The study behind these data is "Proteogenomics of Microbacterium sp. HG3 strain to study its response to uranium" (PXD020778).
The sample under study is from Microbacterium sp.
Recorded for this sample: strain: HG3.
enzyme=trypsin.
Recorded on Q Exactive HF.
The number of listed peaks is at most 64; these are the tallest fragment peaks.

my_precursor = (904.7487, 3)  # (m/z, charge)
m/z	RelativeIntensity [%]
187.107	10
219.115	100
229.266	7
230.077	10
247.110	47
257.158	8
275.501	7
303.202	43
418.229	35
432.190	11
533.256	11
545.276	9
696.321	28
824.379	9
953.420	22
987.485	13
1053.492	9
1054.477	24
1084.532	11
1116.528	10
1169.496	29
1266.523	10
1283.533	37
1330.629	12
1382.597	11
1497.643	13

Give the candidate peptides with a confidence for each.
* M[+15.9949]VGQLQKGEEVDVNDTEQYDN[+0.9840]GVK (confidence 99%)

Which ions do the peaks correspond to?
a(2) 219.115; internal-ND 230.077; b(2) 247.110; internal-QK 257.158; y(3) 303.202; y(4) 418.229; b(4) 432.190; y(5) 533.256; b(5) 545.276; y(6) 696.321; y(7) 824.379; y(8) 953.420; b(9) 987.485; y(9) 1054.477; b(10) 1116.528; y(10) 1169.496; y(11)-NH3 1266.523; y(11) 1283.533; b(12) 1330.629; y(12) 1382.597; y(13) 1497.643

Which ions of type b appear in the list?
b2, b4, b5, b9, b10 and b12.

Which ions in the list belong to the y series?
y3, y4, y5, y6, y7, y8, y9, y10, y11, y12 and y13.

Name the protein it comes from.
Sugar ABC transporter substrate-binding protein (xylF, A0A4Y4BA09, Microbacterium maritypicum), residues 313 to 336.